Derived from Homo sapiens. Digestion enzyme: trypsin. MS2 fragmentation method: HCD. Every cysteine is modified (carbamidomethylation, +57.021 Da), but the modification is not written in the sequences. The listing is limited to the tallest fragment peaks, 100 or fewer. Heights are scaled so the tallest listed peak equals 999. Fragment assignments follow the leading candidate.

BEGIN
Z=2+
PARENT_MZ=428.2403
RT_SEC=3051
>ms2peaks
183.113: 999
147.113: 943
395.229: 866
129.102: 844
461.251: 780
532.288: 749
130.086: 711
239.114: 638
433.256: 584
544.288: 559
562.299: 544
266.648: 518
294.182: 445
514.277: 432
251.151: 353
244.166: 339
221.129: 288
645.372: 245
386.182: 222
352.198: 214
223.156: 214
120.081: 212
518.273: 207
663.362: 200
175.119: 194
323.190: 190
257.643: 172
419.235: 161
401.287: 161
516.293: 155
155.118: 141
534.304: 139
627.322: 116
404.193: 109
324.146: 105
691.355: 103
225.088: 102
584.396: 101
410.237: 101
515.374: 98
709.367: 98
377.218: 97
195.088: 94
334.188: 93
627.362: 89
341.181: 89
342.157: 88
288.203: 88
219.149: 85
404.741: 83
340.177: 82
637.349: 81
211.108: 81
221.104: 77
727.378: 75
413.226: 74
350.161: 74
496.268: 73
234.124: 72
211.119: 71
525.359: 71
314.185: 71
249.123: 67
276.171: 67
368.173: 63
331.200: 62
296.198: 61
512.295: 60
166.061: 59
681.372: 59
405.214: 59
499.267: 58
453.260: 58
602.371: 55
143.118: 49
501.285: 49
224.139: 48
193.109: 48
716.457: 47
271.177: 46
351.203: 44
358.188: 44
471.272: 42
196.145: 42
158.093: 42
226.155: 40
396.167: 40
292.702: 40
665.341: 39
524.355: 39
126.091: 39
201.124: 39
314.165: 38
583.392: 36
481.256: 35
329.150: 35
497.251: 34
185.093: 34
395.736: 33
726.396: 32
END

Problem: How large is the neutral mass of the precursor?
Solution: The value is 854.466 Da, the product of (m/z − 1.00728) and 2.

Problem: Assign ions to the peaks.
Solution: y1 (147.113), y2 (294.182), y3 (395.229), y4 (532.288), y4++ (266.648), y5 (645.372), y5++ (323.190), b2 (211.108), b4 (461.251), b5 (562.299), b6 (709.367), y1-H2O (129.102), y1-NH3 (130.086), y2-H2O (276.171), y3-H2O (377.218), y4-H2O (514.277), y4-H2O++ (257.643), y5-H2O (627.362), y5-H2O++ (314.185), b5-H2O (544.288), b6-H2O (691.355), a2 (183.113), a3 (296.198), a4 (433.256), a5 (534.304), a6 (681.372), precursor-H2O++ (419.235), HT-CO internal (211.119), HT-H2O internal (221.104), TF-CO internal (221.129), LH-CO internal (223.156), HT internal (239.114), TF internal (249.123), LH internal (251.151), LHT-H2O internal (334.188), LHT internal (352.198), HTF-H2O internal (368.173), HTF internal (386.182), LHTF internal (499.267), F immonium (120.081)

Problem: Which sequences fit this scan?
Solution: [-17.0265]-QVLHTFK [99%]